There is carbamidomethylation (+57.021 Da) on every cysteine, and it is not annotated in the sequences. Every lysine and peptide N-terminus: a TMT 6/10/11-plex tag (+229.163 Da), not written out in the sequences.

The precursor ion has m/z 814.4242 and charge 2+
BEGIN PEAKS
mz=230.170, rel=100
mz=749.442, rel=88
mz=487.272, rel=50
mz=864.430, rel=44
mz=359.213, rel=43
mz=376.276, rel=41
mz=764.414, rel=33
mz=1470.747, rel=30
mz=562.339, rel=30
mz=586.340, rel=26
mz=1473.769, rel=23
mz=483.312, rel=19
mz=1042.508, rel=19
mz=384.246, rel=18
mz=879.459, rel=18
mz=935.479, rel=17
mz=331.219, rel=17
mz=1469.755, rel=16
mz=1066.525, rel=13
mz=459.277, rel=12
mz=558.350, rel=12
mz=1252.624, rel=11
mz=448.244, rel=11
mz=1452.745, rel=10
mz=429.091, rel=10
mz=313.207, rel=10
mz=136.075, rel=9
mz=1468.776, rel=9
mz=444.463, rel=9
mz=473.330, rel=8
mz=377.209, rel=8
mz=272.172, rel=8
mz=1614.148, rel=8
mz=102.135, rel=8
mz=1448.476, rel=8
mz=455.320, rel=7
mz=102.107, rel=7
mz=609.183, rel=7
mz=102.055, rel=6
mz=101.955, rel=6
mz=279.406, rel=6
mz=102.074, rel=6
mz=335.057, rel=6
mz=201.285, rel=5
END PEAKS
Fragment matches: 230.170 = cleaved tag, 487.272 = b2, 864.430 = b5, 359.213 = b1, 376.276 = y1, 764.414 = y5, 562.339 = y3, 586.340 = b3, 1042.508 = y7, 331.219 = a1, 459.277 = a2, 558.350 = a3, 136.075 = imm. Y, 102.055 = imm. E
Possible sequences:
- EQVYDAMGEK [secure, 99%]
Calculated monoisotopic mass: 1626.8329 Da; Error: +0.6 ppm; Share of listed intensity explained: 52%; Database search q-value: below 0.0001; Protein's organism: Rattus norvegicus; Neutral mass: 1626.834 Da; Residues whose order the peaks leave open: Y4-D5, A6-M7, G8-E9

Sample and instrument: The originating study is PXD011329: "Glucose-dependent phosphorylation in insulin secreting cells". Sample source (organism): Rattus norvegicus. The sample: strain: INS-1E; material: cell lysate; medium: Krebs-Ringer bicarbonate HEPES buffer; multiplexed conditions: high glucose 16.7 mM and low glucose 2.5 mM at 5, 30 and 60 min. Peptides were produced with trypsin as the protease. Run on LTQ Orbitrap Elite.